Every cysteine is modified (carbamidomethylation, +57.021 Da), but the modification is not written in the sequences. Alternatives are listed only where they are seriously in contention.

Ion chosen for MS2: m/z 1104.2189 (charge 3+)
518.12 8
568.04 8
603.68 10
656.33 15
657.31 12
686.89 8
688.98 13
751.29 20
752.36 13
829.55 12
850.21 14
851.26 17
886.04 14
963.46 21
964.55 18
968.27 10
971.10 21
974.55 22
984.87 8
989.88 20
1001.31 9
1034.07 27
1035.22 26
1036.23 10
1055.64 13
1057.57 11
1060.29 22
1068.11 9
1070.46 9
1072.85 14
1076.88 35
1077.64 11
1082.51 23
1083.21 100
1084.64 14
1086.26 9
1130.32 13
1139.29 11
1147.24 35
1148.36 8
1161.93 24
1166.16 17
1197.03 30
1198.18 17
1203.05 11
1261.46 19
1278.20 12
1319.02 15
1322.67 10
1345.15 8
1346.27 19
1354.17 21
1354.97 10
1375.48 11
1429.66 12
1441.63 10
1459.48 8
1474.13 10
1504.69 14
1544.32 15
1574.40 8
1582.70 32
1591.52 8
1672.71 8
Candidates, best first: {"EMETLADKAINECTTVEEVIALVEEM[+15.9949]KAK": 0.99}
Modified residues: oxidation on M26
Theoretical neutral mass: 3309.6030 Da
Bond coverage: 14 of 28
Taxon: Trichococcus patagoniensis
Neutral mass: 3309.635 Da
Residues whose order the peaks leave open: M2-L5, I10-V16, E18-V19, E24-A28
What each peak is: y6 751.29, y7 850.21, y8 963.46, b17++ 968.27, y26+++ or y17-H2O++ 974.55, b19++ 1082.51, b20++ 1139.29, y10 1147.24, y10 iso1 1148.36, y20++ 1161.93, y21++ 1197.03, y22++ 1261.46, y23++ 1319.02, b24++ or y24-H2O++ 1345.15, y24++ 1354.17, b26-H2O++ 1474.13, y13 1504.69, b28++ 1582.70, y28++ 1591.52

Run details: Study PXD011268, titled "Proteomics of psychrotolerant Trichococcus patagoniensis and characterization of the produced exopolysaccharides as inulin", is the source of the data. Organism of origin: Trichococcus patagoniensis. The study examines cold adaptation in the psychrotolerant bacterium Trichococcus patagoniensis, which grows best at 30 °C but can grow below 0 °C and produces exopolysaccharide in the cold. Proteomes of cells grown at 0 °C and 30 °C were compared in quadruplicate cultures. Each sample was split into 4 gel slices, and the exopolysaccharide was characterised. Conditions of this sample: strain: DSM 18806T; material: cells; treatment: growth at 0 °C; extract: French press lysate, in-gel tryptic digest; fraction: gel slice b. Digest: trypsin. Instrument: LTQ Orbitrap; fragmentation: CID. Fragments were measured at unit resolution, so match them within 0.5 m/z.